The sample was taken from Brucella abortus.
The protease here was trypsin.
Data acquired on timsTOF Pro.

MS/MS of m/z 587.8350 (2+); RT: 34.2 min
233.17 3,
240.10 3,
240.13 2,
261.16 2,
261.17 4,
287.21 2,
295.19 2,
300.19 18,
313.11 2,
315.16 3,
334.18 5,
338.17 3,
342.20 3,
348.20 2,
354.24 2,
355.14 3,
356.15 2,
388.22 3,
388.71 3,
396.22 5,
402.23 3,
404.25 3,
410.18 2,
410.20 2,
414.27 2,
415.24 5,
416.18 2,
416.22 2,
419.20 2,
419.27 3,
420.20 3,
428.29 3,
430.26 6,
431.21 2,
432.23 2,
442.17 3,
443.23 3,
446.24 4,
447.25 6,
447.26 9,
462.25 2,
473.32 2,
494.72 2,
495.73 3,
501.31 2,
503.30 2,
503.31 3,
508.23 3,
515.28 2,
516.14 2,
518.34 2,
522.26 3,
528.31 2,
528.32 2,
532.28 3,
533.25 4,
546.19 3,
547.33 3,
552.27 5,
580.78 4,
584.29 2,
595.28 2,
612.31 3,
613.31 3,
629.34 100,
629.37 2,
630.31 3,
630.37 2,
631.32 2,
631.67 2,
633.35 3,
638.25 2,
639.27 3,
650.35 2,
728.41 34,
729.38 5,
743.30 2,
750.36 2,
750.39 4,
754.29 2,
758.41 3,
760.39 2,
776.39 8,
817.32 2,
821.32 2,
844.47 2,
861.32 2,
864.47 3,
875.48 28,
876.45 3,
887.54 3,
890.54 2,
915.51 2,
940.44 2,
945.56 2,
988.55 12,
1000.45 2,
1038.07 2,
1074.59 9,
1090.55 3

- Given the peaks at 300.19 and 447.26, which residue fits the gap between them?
  Subtraction gives 147.07, which matches the residue mass of phenylalanine (F) (147.07).

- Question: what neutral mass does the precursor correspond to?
  With 1.00728 as the proton mass, (m/z − 1.00728) × 2 = 1173.655 Da.

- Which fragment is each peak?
  m/z 532.28: y5
m/z 629.34: y6
m/z 728.41: y7
m/z 875.48: y8
m/z 988.55: y9
m/z 300.19: b3
m/z 447.26: b4
m/z 443.23: y4-18
m/z 612.31: y6-17
m/z 528.32: b5-18
m/z 240.13: internal PAA
m/z 415.24: internal FVPA

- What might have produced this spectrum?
  SVLFVPAANTR
Posterior probability: 99%